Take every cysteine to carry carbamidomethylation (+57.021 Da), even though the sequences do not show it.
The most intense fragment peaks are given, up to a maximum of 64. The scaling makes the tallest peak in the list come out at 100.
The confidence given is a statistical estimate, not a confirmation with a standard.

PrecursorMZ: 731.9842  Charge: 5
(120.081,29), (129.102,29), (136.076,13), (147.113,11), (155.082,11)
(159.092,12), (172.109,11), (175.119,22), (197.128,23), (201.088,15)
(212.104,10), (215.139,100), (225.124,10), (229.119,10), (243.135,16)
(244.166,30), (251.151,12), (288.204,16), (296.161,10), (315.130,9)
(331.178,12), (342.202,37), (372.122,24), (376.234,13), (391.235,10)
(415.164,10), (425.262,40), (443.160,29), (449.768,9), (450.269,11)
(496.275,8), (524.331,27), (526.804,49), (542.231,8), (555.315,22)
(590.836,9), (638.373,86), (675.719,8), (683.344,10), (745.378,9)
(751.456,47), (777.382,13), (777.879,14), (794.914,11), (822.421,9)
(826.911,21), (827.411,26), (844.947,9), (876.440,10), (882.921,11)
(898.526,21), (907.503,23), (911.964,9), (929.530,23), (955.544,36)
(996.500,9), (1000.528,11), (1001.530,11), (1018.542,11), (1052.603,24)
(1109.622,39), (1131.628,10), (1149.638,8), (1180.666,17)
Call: EIAENITKHLPDNECIEKVEIAGPGFINVHLR (confidence 90%)
PTMs: only the fixed ones
Formula: C161H259N45O50S
Monoisotopic mass: 3654.8828 Da
Precursor mass error: +0.5 ppm
Organism: Homo sapiens
Observed mass: 3654.885 Da
Stretches of unproven order: E1-I2, A3-L10, P11-C15, I16-V19, E20-I21
Fragment annotation: imm. F at 120.081; internal GP at 155.082; y1 at 175.119; internal AE at 201.088; internal GPG at 212.104; a2 at 215.139; b2-H2O at 225.124; internal VE at 229.119; b2 at 243.135; internal HL at 251.151; y2 at 288.204; b3-H2O at 296.161; internal AEN at 315.130; internal VEI at 342.202; y6(2+) at 376.234; y3 at 425.262; y7(2+) at 449.768; y4 at 524.331; y9(2+) at 526.804; y10(2+) at 555.315; y11(2+) at 590.836; y5 at 638.373; b19(3+) at 745.378; y6 at 751.456; b15(2+) at 882.921; y7 at 898.526; y8 at 955.544; b9-H2O at 1018.542; y9 at 1052.603; y10 at 1109.622; b10-H2O at 1131.628; b10 at 1149.638; y11 at 1180.666

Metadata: In terms of species, the sample is from Homo sapiens. Sample details: clinical group: histologically normal; time: fetal; material: ovary; extract: basic reversed-phase peptide fractionation; method: basic reversed-phase fractionation, LTQ Orbitrap Elite; fraction: 17. The protein sample was treated with trypsin for digestion. Fragmentation = HCD.